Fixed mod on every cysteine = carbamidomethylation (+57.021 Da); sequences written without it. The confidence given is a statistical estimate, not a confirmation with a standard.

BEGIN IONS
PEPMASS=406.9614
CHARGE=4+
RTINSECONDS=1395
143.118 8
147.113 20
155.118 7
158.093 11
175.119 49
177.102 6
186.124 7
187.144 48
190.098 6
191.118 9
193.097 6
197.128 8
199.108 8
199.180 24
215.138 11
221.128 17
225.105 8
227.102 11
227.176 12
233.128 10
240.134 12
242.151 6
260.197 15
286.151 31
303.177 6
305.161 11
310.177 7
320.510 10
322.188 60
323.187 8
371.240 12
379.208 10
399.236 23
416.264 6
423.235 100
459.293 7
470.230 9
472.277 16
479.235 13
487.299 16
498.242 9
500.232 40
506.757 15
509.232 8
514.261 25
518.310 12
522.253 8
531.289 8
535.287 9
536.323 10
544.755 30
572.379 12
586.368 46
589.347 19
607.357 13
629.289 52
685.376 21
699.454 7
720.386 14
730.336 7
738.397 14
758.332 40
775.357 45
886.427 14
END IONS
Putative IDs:
- REIDDEKMALTFR via the M+1 peak (0.90)
Formula: C69H114N20O23S
Intensity explained: 59%
Bonds covered: 11 of 12
Observed mass: 1623.816 Da (M+1 peak)
Order not fixed by the main ion series: R1-E2
What each peak is: y1-17 at 158.093 | y1 at 175.119 | int LT-28 at 187.144 | b3-18^2 at 191.118 | int LT-18 at 197.128 | int LT at 215.138 | b2 at 286.151 | y2-17 at 305.161 | y2 at 322.188 | a3 at 371.240 | b3 at 399.236 | y3 at 423.235 | b8-18^2 at 500.232 | b8^2 at 509.232 | b4 at 514.261 | y4-18 at 518.310 | y4 at 536.323 | b9^2 at 544.755 | y5-18 at 589.347 | y5 at 607.357 | b5 at 629.289 | y6-18 at 720.386 | a6 at 730.336 | y6 at 738.397 | b6 at 758.332 | b7 at 886.427

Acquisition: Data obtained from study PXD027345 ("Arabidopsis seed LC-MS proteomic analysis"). The sample was taken from Arabidopsis thaliana. Recorded for this sample: strain: Columbia-0; material: germinating seeds; genotype: wild type; extract: total protein, chloroform/methanol precipitation, tryptic digest. Enzyme: trypsin. Tandem mass spectra were obtained on Q Exactive HF by means of HCD fragmentation.